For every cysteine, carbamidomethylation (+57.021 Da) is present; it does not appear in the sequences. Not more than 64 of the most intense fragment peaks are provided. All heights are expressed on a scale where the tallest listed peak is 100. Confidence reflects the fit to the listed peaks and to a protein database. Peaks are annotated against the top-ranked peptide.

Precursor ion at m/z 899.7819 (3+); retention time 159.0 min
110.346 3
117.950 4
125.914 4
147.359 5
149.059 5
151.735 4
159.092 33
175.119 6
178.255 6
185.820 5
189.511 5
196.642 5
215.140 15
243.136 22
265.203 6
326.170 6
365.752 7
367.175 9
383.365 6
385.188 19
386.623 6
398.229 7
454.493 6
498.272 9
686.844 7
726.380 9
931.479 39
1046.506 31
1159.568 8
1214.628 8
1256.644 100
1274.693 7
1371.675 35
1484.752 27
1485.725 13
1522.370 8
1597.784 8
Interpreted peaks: y11+ 1256.644; y8+ 931.479; y12+ 1371.675; imm(W) 159.092; y9+ 1046.506; y13+ 1484.752; b2+ 243.136; internal PTW 385.188; a2+ 215.140; internal PTWIID 726.380; internal PTW-H2O 367.175; internal PTWI 498.272; internal IDP 326.170; y1+ 175.119
Leading candidate: IEWTDAPTWIIDPIDGTTNFVHR, 0.90
Formula: C124H181N31O37
Precursor mass error: +0.1 ppm
Explained intensity: 71%
Cleavages seen: 7 of 22
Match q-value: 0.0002
From protein: Inositol monophosphatase ttx-7 (ttx-7, Q19420)
Location: 85-107
Observed mass: 2696.324 Da
Residues whose order the peaks leave open: I1-E2, W3-I10, P13-I14, G16-H22

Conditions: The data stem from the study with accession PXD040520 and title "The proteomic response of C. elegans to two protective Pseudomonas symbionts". Species sampled: Caenorhabditis elegans. Recorded for this sample: material: whole body; genotype: wild type; treatment: Pseudomonas lurida MYb11; time: 12 h post L4 (young adult); medium: peptone-free medium plates. Proteins were subjected to digestion with trypsin. The mass spectrometer used was Orbitrap Fusion Lumos, with HCD as the fragmentation method.